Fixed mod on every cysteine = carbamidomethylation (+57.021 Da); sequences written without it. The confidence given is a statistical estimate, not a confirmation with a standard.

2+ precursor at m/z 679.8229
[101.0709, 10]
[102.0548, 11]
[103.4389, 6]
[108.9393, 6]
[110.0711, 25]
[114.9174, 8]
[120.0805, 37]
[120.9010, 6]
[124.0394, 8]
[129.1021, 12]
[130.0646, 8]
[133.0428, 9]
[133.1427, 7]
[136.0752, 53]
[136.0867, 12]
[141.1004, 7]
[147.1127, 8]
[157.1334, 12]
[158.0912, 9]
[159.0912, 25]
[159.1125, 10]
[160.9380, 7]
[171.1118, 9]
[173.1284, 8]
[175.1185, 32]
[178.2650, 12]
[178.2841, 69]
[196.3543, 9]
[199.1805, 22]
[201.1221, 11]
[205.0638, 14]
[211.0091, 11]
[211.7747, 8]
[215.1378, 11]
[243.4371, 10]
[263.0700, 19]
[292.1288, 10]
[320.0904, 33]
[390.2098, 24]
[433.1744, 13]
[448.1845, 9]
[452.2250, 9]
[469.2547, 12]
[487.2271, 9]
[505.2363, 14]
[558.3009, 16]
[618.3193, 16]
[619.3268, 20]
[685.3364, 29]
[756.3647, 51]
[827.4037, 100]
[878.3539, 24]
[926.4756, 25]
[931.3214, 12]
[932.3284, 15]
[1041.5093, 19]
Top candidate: IGM[Oxidation]DVAASEFFR
Probability: 99%
Mods: oxidation on M3
Elemental formula: C60H91N15O19S
Precursor error: -1.8 ppm
Intensity explained: 39%
Backbone bonds with an ion: 8 of 11
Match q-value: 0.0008
Protein's organism: Homo sapiens
Order not shown by the fragments: I1-G2, S8-E9
Ion assignments: 102.0548 = immonium E | 120.0805 = immonium F | 158.0912 = y1-NH3 | 171.1118 = b2 | 175.1185 = y1 | 320.0904 = int(GM[Oxidation]D) | 433.1744 = b4 | 452.2250 = y3-NH3 | 469.2547 = y3 | 685.3364 = y5 | 756.3647 = y6 | 827.4037 = y7 | 926.4756 = y8 | 1041.5093 = y9

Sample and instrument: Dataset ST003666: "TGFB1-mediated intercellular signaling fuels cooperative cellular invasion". The sample was taken from Homo sapiens. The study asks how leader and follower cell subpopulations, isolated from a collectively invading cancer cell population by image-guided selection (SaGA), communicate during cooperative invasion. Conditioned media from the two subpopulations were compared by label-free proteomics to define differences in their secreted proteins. Conditions of this sample: material: conditioned medium; strain: leader subpopulation. Digestion of the proteins employed trypsin. Tandem mass spectra were obtained on Thermo Orbitrap Fusion Lumos Tribrid by means of HCD fragmentation.